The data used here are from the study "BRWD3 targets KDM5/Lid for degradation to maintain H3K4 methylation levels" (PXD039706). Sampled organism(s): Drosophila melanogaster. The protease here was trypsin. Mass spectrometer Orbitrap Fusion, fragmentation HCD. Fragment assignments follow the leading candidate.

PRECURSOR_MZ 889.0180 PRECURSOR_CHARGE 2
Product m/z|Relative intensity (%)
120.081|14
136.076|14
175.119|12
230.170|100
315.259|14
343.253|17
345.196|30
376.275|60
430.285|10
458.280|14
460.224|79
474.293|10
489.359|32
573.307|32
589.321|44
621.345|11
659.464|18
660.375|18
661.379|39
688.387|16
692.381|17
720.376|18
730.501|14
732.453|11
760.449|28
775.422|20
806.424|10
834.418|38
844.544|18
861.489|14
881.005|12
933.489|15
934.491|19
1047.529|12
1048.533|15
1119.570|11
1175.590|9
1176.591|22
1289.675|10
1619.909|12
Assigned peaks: 230.170 cleaved tag; 460.224 b2; 376.275 y1; 834.418 b5; 573.307 b3; 489.359 y2; 345.196 b1; 659.464 y4; 720.376 b4; 844.544 y6; 692.381 a4; 1048.533 b7 M+1; 933.489 b6; 730.501 y5; 120.081 immonium F; 1047.529 b7; 806.424 a5; 1175.590 b9
Proposed peptides:
* (tmt)-DDLFNVNAGIIK(tmt) [99%]
Error: +1.5 ppm | Intensity explained: 58% | Backbone bonds with an ion: 11 of 11 | From protein: Malate dehydrogenase, mitochondrial (Mdh2, Q9VEB1) | Observed mass: 1776.021 Da